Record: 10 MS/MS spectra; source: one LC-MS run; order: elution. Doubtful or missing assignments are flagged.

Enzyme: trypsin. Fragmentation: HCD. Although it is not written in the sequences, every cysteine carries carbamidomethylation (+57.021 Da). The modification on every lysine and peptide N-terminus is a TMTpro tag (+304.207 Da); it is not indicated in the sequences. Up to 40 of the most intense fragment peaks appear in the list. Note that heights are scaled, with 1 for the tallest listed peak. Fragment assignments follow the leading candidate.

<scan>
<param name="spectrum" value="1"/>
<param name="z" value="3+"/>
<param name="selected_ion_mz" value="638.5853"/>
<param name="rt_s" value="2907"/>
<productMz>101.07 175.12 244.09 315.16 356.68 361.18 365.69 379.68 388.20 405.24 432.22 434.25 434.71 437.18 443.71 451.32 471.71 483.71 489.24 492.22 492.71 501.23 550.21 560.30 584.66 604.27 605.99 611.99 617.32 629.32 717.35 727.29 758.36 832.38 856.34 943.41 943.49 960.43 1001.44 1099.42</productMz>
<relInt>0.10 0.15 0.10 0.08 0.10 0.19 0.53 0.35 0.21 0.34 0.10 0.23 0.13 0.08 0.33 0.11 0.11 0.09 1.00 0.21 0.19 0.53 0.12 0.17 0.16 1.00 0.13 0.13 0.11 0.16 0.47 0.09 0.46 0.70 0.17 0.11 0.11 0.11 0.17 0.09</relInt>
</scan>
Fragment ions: 175.12 y1, 361.18 y3, 432.22 y4, 489.24 y5, 604.27 y6, 717.35 y7, 832.38 y8, 960.43 y9, 434.25 b1, 943.41 y9-NH3, 471.71 y9-H2O++, 560.30 b3-H3PO4, 727.29 b4-H3PO4, 856.34 b5-H3PO4, 1099.42 b7-H3PO4, 244.09 int(QD), 101.07 imm. Q
Peptide candidates: {"ES[+79.9663]GS[+79.9663]EQDLDGAGER": "secure"}

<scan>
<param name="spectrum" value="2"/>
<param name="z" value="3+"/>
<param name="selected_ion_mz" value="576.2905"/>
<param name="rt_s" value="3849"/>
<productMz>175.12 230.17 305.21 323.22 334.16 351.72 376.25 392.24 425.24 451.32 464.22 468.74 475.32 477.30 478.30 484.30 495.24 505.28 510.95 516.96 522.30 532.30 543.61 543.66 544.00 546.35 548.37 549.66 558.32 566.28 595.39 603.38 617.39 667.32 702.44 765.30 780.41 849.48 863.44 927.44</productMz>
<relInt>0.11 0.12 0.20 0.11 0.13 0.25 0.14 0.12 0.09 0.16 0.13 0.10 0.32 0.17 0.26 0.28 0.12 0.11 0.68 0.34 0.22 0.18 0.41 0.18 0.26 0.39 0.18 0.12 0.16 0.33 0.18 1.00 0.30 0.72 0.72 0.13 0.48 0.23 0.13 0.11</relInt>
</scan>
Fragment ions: 175.12 y1, 765.30 y6, 376.25 b1, 475.32 b2, 546.35 b3, 603.38 b4, 702.44 b5, 849.48 b6, 495.24 y4-H3PO4, 566.28 y5-H3PO4, 667.32 y6-H3PO4, 334.16 y6-H3PO4++, 780.41 y7-H3PO4, 927.44 y8-H3PO4, 464.22 y8-H3PO4++, 305.21 cleaved tag
Peptide candidates: {"AVAGVM[+15.9949]ITAS[+79.9663]HNR": "probable"}

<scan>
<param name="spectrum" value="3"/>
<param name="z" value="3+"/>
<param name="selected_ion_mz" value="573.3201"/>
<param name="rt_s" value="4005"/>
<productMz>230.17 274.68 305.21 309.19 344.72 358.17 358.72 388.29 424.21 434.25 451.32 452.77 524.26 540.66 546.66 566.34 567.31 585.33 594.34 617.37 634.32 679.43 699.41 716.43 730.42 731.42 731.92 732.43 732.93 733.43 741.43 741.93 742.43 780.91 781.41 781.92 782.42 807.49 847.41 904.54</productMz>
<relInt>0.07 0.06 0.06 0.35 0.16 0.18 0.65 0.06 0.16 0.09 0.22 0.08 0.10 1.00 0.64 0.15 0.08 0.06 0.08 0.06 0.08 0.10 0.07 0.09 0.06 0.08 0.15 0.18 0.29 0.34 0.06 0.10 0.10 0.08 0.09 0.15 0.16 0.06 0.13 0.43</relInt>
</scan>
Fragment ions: 451.32 y1, 566.34 y2, 679.43 y3, 807.49 y5, 904.54 y6, 452.77 y6++, 274.68 b2++, 358.17 b3++, 634.32 b9++, 617.37 b3-H3PO4, 309.19 b3-H3PO4++, 716.43 b4-H3PO4, 358.72 b4-H3PO4++, 585.33 b9-H3PO4++, 540.66 precursor-H3PO4+++, 567.31 precursor-H2O+++, 305.21 cleaved tag
Peptide candidates: {"SRS[+79.9663]VPGALDK": "probable", "S[+79.9663]RSVPGALDK": "outside chance"}
The peaks do not settle the modification site.

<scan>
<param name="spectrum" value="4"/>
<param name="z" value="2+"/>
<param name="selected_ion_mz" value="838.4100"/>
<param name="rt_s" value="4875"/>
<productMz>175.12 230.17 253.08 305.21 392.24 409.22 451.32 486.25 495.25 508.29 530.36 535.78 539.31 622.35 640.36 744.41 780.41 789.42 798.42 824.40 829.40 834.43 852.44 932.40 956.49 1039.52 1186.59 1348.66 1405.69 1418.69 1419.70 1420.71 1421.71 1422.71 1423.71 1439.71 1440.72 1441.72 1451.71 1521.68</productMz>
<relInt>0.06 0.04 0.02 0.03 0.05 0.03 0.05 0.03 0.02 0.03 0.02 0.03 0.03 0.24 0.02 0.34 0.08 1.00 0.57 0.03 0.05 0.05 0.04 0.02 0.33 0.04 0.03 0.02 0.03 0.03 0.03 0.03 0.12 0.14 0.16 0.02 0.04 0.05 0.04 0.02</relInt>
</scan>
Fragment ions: 175.12 y1, 409.22 y3, 508.29 y4, 744.41 y6, 956.49 y8, 392.24 b1, 539.31 b2, 932.40 b5, 1039.52 y9-H3PO4, 1186.59 y10-H3PO4, 622.35 b3-H3PO4, 834.43 b5-H3PO4, 486.25 b6-H3PO4++, 535.78 b7-H3PO4++, 789.42 precursor-H3PO4++, 829.40 precursor-H2O++, 305.21 cleaved tag
Peptide candidates: {"SFT[+79.9663]PDHVVYAR": "secure"}

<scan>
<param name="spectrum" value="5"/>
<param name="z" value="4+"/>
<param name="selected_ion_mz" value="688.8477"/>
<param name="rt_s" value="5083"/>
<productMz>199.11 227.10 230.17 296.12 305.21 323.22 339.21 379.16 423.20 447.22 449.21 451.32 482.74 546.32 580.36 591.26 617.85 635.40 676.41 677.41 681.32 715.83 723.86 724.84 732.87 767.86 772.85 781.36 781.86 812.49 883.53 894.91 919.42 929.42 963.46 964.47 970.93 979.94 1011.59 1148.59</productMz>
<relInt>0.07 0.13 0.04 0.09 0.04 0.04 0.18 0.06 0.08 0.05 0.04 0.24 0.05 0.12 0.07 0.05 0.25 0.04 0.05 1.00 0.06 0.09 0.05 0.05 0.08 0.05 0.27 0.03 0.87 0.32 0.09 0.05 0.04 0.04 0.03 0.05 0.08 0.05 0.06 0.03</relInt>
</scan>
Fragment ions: 451.32 y1, 580.36 y2, 677.41 y3, 339.21 y3++, 681.32 b10++, 724.84 b11++, 781.86 b12++, 894.91 b14++, 546.32 b3-H3PO4, 715.83 b11-H2O++, 732.87 b12-H3PO4++, 772.85 b12-H2O++, 929.42 b15-H2O++, 979.94 b16-H2O++, 199.11 int(PE-CO), 227.10 int(PE), 423.20 int(HLDG), 305.21 cleaved tag
Peptide candidates: {"ATS[+79.9663]PPHLDGTSNPESTVPEK": "favoured", "AT[+79.9663]SPPHLDGTSNPESTVPEK": "outside chance"}
The peaks do not settle the modification site.

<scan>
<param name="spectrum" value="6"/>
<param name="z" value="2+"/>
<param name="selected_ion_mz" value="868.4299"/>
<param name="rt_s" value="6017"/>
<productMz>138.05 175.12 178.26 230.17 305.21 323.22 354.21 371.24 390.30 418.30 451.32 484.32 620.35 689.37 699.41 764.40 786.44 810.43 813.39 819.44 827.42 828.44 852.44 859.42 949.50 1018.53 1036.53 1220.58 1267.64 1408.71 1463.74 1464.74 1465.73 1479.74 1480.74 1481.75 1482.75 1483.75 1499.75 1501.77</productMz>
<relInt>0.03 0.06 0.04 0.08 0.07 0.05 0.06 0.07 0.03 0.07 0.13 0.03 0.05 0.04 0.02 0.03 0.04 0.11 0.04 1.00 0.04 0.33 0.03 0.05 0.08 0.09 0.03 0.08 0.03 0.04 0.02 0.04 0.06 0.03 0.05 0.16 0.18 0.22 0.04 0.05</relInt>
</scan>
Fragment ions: 175.12 y1, 371.24 y3, 484.32 y4, 699.41 y6, 786.44 y7, 949.50 y8, 418.30 b1, 620.35 b3, 354.21 y3-NH3, 1018.53 y9-H3PO4, 1220.58 y11-H3PO4, 689.37 b4-H3PO4, 852.44 b5-H3PO4, 1267.64 b9-H3PO4, 390.30 a1, 819.44 precursor-H3PO4++, 859.42 precursor-H2O++, 305.21 cleaved tag
Peptide candidates: {"LSDS[+79.9663]YSNTLPVR": "secure"}

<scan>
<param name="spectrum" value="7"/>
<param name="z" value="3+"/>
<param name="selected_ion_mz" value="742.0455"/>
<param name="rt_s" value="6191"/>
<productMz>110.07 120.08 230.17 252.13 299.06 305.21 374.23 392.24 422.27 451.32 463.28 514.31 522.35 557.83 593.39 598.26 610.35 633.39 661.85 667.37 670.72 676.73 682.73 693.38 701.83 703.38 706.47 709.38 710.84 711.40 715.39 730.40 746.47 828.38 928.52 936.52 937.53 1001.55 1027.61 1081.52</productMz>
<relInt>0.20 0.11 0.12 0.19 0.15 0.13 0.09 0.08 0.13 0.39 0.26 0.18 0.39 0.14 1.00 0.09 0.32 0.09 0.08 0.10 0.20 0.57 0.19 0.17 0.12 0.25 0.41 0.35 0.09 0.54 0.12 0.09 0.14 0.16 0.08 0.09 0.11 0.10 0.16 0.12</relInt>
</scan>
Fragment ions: 451.32 y1, 522.35 y2, 593.39 y3, 706.47 y4, 422.27 y5++, 1027.61 y7, 514.31 y7++, 557.83 y8++, 392.24 b1, 828.38 b5-H3PO4, 710.84 b11-H3PO4++, 709.38 precursor-H3PO4+++, 110.07 imm. H, 305.21 cleaved tag
Peptide candidates: {"SSS[+79.9663]S[+79.9663]LLASPSHIAAK": "outside chance", "SS[+79.9663]S[+79.9663]SLLASPSHIAAK": "outside chance", "SS[+79.9663]SS[+79.9663]LLASPSHIAAK": "outside chance"}
The peaks do not settle the modification site.

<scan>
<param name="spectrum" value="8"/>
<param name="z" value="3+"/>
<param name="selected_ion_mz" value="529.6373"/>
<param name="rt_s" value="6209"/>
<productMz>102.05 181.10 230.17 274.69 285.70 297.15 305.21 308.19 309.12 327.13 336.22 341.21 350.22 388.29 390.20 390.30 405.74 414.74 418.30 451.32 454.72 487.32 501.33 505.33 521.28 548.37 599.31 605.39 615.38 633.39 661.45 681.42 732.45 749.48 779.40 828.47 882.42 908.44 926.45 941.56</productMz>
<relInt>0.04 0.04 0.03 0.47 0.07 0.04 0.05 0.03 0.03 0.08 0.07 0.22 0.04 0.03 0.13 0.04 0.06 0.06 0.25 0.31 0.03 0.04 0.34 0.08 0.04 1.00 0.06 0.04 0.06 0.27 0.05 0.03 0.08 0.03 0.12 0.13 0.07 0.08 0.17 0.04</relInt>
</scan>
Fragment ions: 451.32 y1, 548.37 y2, 274.69 y2++, 661.45 y3, 418.30 b1, 599.31 b2, 926.45 b5, 501.33 b2-H3PO4, 779.40 b4-H2O, 828.47 b5-H3PO4, 908.44 b5-H2O, 941.56 b6-H3PO4, 390.30 a1, 102.05 imm. E, 305.21 cleaved tag
Peptide candidates: {"IT[+79.9663]PTELPK": "secure"}

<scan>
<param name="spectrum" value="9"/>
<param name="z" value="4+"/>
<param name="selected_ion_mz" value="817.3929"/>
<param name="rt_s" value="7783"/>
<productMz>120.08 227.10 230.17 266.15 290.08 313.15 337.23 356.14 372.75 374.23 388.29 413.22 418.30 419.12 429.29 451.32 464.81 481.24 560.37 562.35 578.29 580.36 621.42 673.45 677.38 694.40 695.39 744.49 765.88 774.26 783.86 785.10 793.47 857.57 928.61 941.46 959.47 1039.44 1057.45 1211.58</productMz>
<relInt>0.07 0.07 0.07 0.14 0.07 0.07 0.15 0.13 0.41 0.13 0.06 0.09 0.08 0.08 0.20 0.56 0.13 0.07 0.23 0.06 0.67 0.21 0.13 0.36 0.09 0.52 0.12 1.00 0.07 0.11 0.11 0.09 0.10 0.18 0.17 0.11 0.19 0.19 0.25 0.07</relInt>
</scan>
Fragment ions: 451.32 y1, 580.36 y2, 694.40 y3, 793.47 y4, 1211.58 y7, 783.86 y10++, 418.30 b1, 560.37 b3, 673.45 b4, 744.49 b5, 857.57 b6, 928.61 b7, 562.35 y2-H2O, 677.38 y3-NH3, 227.10 int(PE), 290.08 int(EC), 356.14 int(PEE), 419.12 int(EEC), 774.26 int(PEECEE)
Peptide candidates: {"LAALALASSENSST[+79.9663]PEECEEVNEK": "outside chance", "LAALALASS[+79.9663]ENSSTPEECEEVNEK": "outside chance", "LAALALASSENS[+79.9663]STPEECEEVNEK": "outside chance", "LAALALAS[+79.9663]SENSSTPEECEEVNEK": "outside chance"}
The peaks do not settle the modification site.

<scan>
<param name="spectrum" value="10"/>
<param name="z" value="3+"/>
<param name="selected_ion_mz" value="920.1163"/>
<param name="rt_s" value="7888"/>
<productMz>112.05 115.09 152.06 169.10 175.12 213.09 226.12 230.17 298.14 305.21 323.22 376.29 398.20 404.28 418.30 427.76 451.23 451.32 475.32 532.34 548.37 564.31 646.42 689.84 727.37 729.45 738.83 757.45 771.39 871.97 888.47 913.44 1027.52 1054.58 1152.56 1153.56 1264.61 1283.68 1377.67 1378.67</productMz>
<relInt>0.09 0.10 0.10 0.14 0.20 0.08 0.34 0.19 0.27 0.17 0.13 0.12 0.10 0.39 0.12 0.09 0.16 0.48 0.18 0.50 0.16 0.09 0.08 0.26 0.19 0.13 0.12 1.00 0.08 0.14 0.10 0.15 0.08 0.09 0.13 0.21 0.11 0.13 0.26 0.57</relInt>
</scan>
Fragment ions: 175.12 y1, 451.23 y3, 226.12 y3++, 564.31 y4, 727.37 y5, 913.44 y7, 404.28 b1, 475.32 b2, 532.34 b3, 757.45 b5, 1054.58 b8, 1152.56 y10-H2O, 1377.67 y12-H2O, 376.29 a1, 729.45 a5, 169.10 int(PA), 298.14 int(PAQ[+0.9840]), 305.21 cleaved tag
Peptide candidates: {"VAGPQPAQ[+0.9840]T[+79.9663]GAPQGSLGEYLFER": "uncertain", "VAGPQPAQTGAPQGS[+79.9663]LGEYLFER isolated at M+1": "uncertain"}